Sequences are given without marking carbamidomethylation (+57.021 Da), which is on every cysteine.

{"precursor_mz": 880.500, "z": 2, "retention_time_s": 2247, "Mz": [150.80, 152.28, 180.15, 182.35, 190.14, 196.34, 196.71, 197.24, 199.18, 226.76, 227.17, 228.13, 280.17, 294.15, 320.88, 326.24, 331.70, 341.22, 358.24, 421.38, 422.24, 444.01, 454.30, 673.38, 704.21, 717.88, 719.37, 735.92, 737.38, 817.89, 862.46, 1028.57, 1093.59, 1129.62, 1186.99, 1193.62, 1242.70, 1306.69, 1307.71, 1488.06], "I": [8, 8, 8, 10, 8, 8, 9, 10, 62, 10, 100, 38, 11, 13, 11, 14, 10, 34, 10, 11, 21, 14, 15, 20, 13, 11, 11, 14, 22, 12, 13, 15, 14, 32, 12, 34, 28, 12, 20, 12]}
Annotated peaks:
* 199.18 = a2
* 227.17 = b2
* 228.13 = int(VQ)
* 294.15 = y2
* 326.24 = b3
* 341.22 = int(LVQ)
* 358.24 = y3-CH4SO
* 422.24 = y3
* 454.30 = b4
* 717.88 = y12^2
* 719.37 = y6-H2O
* 737.38 = y6
* 1028.57 = y9-CH4SO
* 1129.62 = y10-CH4SO
* 1193.62 = y10
* 1242.70 = y11-CH4SO
* 1306.69 = y11
Top hit: ILVQITNLQSIDKM[+15.9949]K
Match confidence: near certain
Not ruled out: -
Monoisotopic mass: 1758.9914 Da; Explained intensity: 64%

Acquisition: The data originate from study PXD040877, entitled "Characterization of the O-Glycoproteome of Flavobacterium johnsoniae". Sample from Flavobacterium johnsoniae UW101. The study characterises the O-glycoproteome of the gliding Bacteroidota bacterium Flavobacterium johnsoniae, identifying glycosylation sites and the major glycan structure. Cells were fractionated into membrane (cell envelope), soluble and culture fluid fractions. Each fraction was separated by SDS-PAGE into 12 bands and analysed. Protein cleavage by trypsin. The data come from Orbitrap Fusion Lumos.